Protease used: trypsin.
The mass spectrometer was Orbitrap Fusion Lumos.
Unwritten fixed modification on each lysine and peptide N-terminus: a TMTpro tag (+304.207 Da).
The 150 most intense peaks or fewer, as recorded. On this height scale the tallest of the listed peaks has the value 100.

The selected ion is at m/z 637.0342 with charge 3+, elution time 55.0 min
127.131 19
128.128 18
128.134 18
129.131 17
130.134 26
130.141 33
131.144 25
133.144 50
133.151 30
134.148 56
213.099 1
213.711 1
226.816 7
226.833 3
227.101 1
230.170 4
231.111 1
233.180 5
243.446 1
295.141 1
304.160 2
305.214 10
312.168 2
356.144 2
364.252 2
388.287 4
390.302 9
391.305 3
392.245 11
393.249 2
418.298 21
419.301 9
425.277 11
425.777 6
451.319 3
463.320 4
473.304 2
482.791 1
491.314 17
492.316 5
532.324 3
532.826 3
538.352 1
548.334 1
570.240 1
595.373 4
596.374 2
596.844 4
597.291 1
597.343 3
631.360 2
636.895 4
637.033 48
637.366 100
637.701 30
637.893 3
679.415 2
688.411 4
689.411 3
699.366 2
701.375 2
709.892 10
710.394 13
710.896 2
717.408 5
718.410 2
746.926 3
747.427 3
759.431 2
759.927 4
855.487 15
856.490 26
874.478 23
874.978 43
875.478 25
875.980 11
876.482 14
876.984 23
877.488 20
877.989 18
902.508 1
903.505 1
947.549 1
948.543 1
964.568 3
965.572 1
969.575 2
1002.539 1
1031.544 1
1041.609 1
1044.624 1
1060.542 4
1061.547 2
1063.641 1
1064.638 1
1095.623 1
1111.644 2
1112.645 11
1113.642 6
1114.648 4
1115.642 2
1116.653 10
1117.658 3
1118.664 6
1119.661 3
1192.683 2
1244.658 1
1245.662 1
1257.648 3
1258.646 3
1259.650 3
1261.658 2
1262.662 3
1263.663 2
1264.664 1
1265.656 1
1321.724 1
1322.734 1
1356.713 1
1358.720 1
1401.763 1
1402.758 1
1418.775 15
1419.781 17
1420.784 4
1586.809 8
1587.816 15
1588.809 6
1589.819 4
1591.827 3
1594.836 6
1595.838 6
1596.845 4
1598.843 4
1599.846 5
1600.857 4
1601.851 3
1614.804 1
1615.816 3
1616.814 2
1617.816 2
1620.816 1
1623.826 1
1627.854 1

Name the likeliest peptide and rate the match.
SVPEEVDKIER
Match confidence: firm

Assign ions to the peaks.
- 304.16: y2
- 425.28: y4^2
- 964.57: y5
- 482.79: y5^2
- 1063.64: y6
- 532.32: y6^2
- 1192.68: y7
- 596.84: y7^2
- 1321.72: y8
- 1418.78: y9
- 709.89: y9^2
- 759.43: y10^2
- 392.25: b1
- 491.31: b2
- 717.41: b4
- 1060.54: b7
- 746.93: b8^2
- 947.55: y5-17
- 701.38: y9-17^2
- 473.30: b2-18
- 364.25: a1
- 463.32: a2
- 689.41: a4
- 631.36: precursor-17^3
- 637.03: precursor^3
- 356.14: internal PEE
- 570.24: internal PEEVD
- 1002.54: internal PEEVDK
- 305.21: intact tag
- 127.13: reporter
- 128.13: reporter
- 128.13: reporter
- 129.13: reporter
- 130.13: reporter
- 130.14: reporter
- 131.14: reporter
- 133.14: reporter
- 133.15: reporter
- 134.15: reporter
- 393.25: b1 13C
- 425.78: y4^2 13C
- 492.32: b2 13C
- 532.83: y6^2 13C
- 597.34: y7^2 13C
- 637.37: precursor^3 13C
- 637.70: precursor^3 13C2
- 710.39: y9^2 13C
- 710.90: y9^2 13C2
- 718.41: b4 13C
- 747.43: b8^2 13C
- 759.93: y10^2 13C
- 965.57: y5 13C
- 1061.55: b7 13C
- 1064.64: y6 13C
- 1322.73: y8 13C
- 1419.78: y9 13C
- 1420.78: y9 13C2

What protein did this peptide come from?
Chaperone protein ClpB (clpB, Q6MIV0), residues 403 to 413.

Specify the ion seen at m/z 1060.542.
m/z 1060.542 is labelled b7, which refers to the first 7 residues (SVPEEVD), charge 1+.

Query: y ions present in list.
y2, y4, y5, y6, y7, y8, y9 and y10.